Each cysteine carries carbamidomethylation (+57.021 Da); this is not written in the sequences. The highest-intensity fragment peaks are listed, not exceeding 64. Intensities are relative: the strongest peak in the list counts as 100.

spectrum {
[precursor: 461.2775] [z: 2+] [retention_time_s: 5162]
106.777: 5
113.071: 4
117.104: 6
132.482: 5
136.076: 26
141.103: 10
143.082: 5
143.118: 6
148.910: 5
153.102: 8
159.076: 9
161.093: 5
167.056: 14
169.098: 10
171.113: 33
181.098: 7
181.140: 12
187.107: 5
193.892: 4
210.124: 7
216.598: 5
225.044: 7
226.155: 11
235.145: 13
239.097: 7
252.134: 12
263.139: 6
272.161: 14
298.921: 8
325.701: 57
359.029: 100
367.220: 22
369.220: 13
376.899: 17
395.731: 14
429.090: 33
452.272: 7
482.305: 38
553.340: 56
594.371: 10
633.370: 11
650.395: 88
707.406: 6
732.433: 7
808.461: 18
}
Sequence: LGTPALTSR[Label:13C(6)], firm, 99%
Modified residues: a heavy SILAC label on R9; Theoretical neutral mass: 920.5387 Da; Error: +1.9 ppm; Bond coverage: 7 of 8; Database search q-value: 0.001; Protein match: Serine hydroxymethyltransferase, cytosolic (SHMT1, P34896); Taxon: Homo sapiens; Measured neutral mass: 920.540 Da
What each peak is: int(PA-CO) at 141.103; a(2) at 143.118; b(2)-H2O at 153.102; int(GT) at 159.076; int(PA) at 169.098; b(2) at 171.113; y(1) at 181.140; b(3) at 272.161; y(6)++ at 325.701; y(7)-H2O++ at 367.220; b(4) at 369.220; y(8)-H2O++ at 395.731; p-H2O++ at 452.272; y(4) at 482.305; b(6) at 553.340; y(6)-NH3 at 633.370; y(6) at 650.395; y(8) at 808.461

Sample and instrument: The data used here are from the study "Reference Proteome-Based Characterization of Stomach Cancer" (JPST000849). Source organism: Homo sapiens. Sample conditions: strain: SNU-5; material: cells; health: stomach cancer; fraction: fraction 7. Proteins were digested with trypsin. Acquisition details: instrument Q Exactive, fragmentation HCD.